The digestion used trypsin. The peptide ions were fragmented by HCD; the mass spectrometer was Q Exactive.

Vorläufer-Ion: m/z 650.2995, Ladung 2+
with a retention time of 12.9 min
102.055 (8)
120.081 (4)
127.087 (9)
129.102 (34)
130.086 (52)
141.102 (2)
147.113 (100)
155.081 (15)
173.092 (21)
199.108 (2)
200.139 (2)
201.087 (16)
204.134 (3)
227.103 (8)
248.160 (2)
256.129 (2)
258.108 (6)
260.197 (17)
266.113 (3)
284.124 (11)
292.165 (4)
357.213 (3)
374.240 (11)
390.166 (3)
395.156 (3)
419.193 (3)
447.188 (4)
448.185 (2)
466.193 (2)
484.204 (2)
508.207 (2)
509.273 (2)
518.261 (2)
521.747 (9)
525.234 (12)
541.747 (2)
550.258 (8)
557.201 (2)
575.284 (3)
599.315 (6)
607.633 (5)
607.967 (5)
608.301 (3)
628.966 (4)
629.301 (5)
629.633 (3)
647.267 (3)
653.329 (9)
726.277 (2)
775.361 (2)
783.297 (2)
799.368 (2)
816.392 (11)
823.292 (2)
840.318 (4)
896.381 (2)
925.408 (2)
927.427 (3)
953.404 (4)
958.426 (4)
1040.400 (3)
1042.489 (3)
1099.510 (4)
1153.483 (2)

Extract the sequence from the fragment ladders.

The precursor ion (m/z 650.2995, charge 2+) has a neutral mass of 1298.584 Da.

y series, read from the C-terminus, beginning at water plus a proton (19.018):
y1 147.113: +128.095 = K
y2 260.197: +113.084 = L/I
y3 374.240: +114.043 = N
y4 525.234: +150.994 = C(+47.98)
y5 653.329: +128.095 = K
y6 816.392: +163.063 = Y
y8 1042.489: +226.097 = a mass that would fit E + P
y9 1099.510: +57.021 = G
Final y -> MH+: 200.08 = a mass that would fit A + E

In the b series, reading runs from the N-terminus and begins at a proton (1.007):
b2 201.087: +200.080 = a mass that would fit A + E
b3 258.108: +57.021 = G
b5 484.204: +226.096 = a mass that would fit E + P
b6 647.267: +163.063 = Y
b7 775.361: +128.094 = K
b ion 1040.400: +265.039 = an open gap
b ion 1153.483: +113.083 = L/I
Subtracting water and the last b ion from MH+: 128.10 = K

Combined: {200.080}G{226.096}YKC(+47.98)NLK. These steps give only the mass of each gap. L stands for leucine or isoleucine, which have the same mass.

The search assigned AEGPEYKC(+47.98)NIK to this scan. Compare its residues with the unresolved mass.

AE weighs 200.080, for the gap of 200.080.
PE weighs 226.095, for the gap of 226.096.
Its calculated mass is 1298.581 Da, and the precursor gives 1298.584.

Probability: 0.90
Labelled peaks:
147.113 → y1
260.197 → y2
374.240 → y3
525.234 → y4
653.329 → y5
816.392 → y6
1042.489 → y8
521.747 → y8²⁺
1099.510 → y9
550.258 → y9²⁺
201.087 → b2
258.108 → b3
484.204 → b5
647.267 → b6
775.361 → b7
1040.400 → b9
1153.483 → b10
129.102 → y1-H2O
130.086 → y1-NH3
357.213 → y3-NH3
508.207 → y4-NH3
799.368 → y6-NH3
927.427 → y7-H2O
541.747 → y9-NH3²⁺
466.193 → b5-H2O
173.092 → a2
127.087 → internal GP-CO
155.081 → internal GP
199.108 → internal PE-CO
227.103 → internal PE
266.113 → internal EGP-H2O
284.124 → internal EGP
292.165 → internal YK
390.166 → internal PEY
447.188 → internal GPEY
518.261 → internal PEYK
557.201 → internal YKC(+47.98)N
783.297 → internal PEYKC(+47.98)N
102.055 → immonium E